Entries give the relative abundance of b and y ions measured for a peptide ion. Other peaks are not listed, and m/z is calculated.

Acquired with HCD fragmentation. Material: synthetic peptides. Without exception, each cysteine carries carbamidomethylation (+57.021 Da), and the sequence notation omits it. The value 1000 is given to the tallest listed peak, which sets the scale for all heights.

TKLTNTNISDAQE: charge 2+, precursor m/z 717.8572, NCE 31
148.06,"1000" "y1" / 230.15,"192" "b2" / 276.12,"731" "y2" / 343.23,"173" "b3"
347.16,"231" "y3" / 387.21,"173" "b7++" / 443.75,"135" "b8++" / 444.28,"269" "b4"
487.27,"154" "b9++" / 544.78,"308" "b10++" / 549.22,"154" "y5" / 558.32,"96" "b5"
580.30,"231" "b11++" / 659.37,"115" "b6" / 773.42,"500" "b7" / 886.50,"711" "b8"
973.53,"154" "b9" / 1088.56,"769" "b10" / 1159.60,"558" "b11"

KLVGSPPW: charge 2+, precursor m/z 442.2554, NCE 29
205.10,"100" "y1" / 242.19,"40" "b2" / 291.68,"110" "b6++" / 302.15,"820" "y2"
340.21,"30" "b7++" / 341.25,"120" "b3" / 398.28,"40" "b4" / 399.20,"1000" "y3"
485.31,"1000" "b5" / 486.23,"20" "y4" / 582.36,"520" "b6" / 642.32,"20" "y6"
679.41,"50" "b7"

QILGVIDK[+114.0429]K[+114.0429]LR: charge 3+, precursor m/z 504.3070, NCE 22
175.12,"80" "y1" / 242.15,"100" "b2" / 265.67,"10" "y3++" / 288.20,"80" "y2"
355.23,"30" "b3" / 386.74,"130" "y4++" / 444.26,"170" "y5++" / 500.80,"600" "y6++"
511.32,"30" "b5" / 530.34,"80" "y3" / 550.33,"160" "y7++" / 578.84,"1000" "y8++"
635.39,"840" "y9++" / 691.93,"50" "y10++" / 739.43,"20" "b7" / 772.48,"30" "y4"
887.51,"80" "y5" / 1000.59,"20" "y6"

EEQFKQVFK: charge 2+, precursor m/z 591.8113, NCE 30
147.11,"1000" "y1" / 259.09,"220" "b2" / 261.16,"40" "y4++" / 294.18,"970" "y2"
387.15,"250" "b3" / 393.25,"250" "y3" / 398.74,"40" "y6++" / 462.77,"270" "y7++"
521.31,"350" "y4" / 527.29,"320" "y8++" / 534.22,"80" "b4" / 649.40,"570" "y5"
662.31,"120" "b5" / 790.37,"230" "b6" / 796.47,"740" "y6" / 889.44,"350" "b7"
924.53,"460" "y7" / 1036.51,"180" "b8" / 1053.57,"40" "y8"

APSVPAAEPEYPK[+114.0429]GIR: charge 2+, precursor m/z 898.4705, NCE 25
169.10,"60" "b2" / 175.12,"20" "y1" / 256.13,"100" "b3" / 355.20,"260" "b4"
523.29,"50" "b6" / 537.29,"40" "y8++" / 594.32,"50" "b7" / 684.42,"110" "y5"
721.38,"840" "y12++" / 723.37,"150" "b8" / 770.91,"70" "y13++" / 847.48,"40" "y6"
862.95,"80" "y15++" / 1073.57,"630" "y8" / 1112.53,"20" "b11" / 1202.62,"170" "y9"
1273.65,"90" "y10" / 1344.69,"50" "y11" / 1441.74,"1000" "y12"

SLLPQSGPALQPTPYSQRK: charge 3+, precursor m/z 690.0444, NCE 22
201.12,"262" "b2" / 314.21,"143" "b3" / 389.71,"24" "y6++" / 488.76,"48" "y8++"
693.38,"24" "y12++" / 721.89,"60" "y13++" / 765.41,"107" "y14++" / 778.42,"48" "y6"
829.44,"36" "y15++" / 877.96,"1000" "y16++" / 934.50,"71" "y17++" / 976.52,"60" "y8"

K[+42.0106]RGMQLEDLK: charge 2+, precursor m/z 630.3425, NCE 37
147.11,"320" "y1" / 260.20,"280" "y2" / 322.17,"50" "b5++" / 327.21,"40" "b2"
375.22,"60" "y3" / 378.71,"30" "b6++" / 500.75,"30" "b8++" / 504.27,"20" "y4"
515.28,"70" "b4" / 617.35,"10" "y5" / 643.33,"240" "b5" / 756.42,"110" "b6"
885.46,"130" "b7" / 933.47,"20" "y8" / 1000.49,"1000" "b8" / 1113.57,"70" "b9"